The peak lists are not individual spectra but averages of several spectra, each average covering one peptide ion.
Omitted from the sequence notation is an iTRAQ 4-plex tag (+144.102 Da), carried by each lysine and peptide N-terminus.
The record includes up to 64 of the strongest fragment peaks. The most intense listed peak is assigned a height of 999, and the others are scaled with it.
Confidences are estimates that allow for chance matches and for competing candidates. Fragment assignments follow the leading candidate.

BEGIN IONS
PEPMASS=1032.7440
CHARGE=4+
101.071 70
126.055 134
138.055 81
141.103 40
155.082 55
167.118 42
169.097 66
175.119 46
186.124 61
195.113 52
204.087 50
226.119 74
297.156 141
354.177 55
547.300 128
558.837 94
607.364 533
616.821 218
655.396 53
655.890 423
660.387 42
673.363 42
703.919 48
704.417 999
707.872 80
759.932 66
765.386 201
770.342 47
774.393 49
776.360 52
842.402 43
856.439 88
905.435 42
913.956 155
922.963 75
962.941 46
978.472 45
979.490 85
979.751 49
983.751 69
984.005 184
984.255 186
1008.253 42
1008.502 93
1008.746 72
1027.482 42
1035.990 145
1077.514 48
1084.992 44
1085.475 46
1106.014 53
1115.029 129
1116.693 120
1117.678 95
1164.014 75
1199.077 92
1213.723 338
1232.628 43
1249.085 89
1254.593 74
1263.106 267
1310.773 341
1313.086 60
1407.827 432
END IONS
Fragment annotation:
- y12^2, 704.417
- y10^2, 607.364
- y12, 1407.827
- y11^2, 655.890
- y11, 1310.773
- y10, 1213.723
- b9^2, 616.821
- b12-98^2, 765.386
- internal PAQ, 297.156
- y5, 547.300
- y9^2, 558.837
- parent-98^4 isotope, 1008.502
- b11-98^2, 707.872
- b19-98^2, 1164.014
- internal QP, 226.119
- parent-98^4 2nd isotope, 1008.746
- imm(Q), 101.071
- internal PA, 169.097
- y13-17^2, 759.932
- internal GP, 155.082
- internal GPAQ, 354.177
- internal PP, 195.113
- b15-98^2, 962.941
- y1, 175.119
- b9, 1232.628
- internal PP-28, 167.118
- parent-98^4, 1008.253
- b10^2, 673.363
- b14-98^2, 905.435
- y6, 660.387
- internal PA-28, 141.103
Suggested sequence: MGRFPVREDLS(+79.97)DVT(+79.97)DEDTGPAQPPPPSKLPGAFR, leaning or MGRFPVREDLS(+79.97)DVTDEDT(+79.97)GPAQPPPPSKLPGAFR, doubtful
Source protein: Rab-like protein 6 (Rabl6, Q5U3K5)
Location: 584-617

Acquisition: Material from Mus musculus was analysed. Ions fragmented via HCD.